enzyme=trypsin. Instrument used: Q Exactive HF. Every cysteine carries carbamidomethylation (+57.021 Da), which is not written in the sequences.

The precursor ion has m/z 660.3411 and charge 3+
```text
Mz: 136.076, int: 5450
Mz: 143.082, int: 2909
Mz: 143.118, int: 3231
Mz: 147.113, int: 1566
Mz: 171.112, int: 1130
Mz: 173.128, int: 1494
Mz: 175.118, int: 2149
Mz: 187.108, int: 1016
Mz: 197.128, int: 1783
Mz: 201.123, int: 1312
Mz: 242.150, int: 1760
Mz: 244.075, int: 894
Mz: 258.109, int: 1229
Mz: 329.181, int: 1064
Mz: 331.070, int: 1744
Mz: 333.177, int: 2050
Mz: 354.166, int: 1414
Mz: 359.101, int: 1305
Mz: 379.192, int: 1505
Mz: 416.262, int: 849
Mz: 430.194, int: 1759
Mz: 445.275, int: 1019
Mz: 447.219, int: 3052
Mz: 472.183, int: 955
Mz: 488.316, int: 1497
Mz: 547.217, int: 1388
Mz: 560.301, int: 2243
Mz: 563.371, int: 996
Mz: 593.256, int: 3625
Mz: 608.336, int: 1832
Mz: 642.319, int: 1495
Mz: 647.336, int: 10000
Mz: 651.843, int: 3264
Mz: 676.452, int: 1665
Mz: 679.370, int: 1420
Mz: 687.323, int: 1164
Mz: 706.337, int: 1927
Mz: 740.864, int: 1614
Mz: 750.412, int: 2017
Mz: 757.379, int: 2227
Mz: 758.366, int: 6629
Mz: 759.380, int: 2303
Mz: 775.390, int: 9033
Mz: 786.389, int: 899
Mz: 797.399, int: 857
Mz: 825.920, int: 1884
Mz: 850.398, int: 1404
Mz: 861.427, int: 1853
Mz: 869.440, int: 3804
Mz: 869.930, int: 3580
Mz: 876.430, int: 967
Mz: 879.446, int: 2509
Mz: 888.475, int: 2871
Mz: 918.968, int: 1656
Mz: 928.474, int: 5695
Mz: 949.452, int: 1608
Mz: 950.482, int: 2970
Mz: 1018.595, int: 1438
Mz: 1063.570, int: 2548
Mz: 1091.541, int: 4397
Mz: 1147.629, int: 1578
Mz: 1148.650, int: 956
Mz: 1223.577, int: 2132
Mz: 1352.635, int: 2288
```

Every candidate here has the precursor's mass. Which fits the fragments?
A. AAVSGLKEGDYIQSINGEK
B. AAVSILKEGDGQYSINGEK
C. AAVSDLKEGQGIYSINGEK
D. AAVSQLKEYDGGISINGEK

A

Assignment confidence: 0.99
Peak assignments:
136.076: imm(Y)
143.082: b2
143.118: internal-AV-CO
147.113: y1
171.112: internal-AV
173.128: internal-SI-CO
187.108: internal-VS
201.123: internal-SI
242.150: b3
329.181: b4
333.177: y3
379.192: y7-H2O++
430.194: y4-NH3
447.219: y4
560.301: y5
647.336: y6
740.864: y13++
757.379: y7-H2O
758.366: y7-NH3
775.390: y7
797.399: y14++
825.920: y15++
869.440: y16++
888.475: y8
918.968: y17++
928.474: b10
1091.541: b11
1223.577: y11
1352.635: y12
Looks chimeric with: QELAEAAYGQLK (2+, m/z 660.84): b2 258.109, y4 445.275, y5 608.336, y7 750.412, y10 1063.570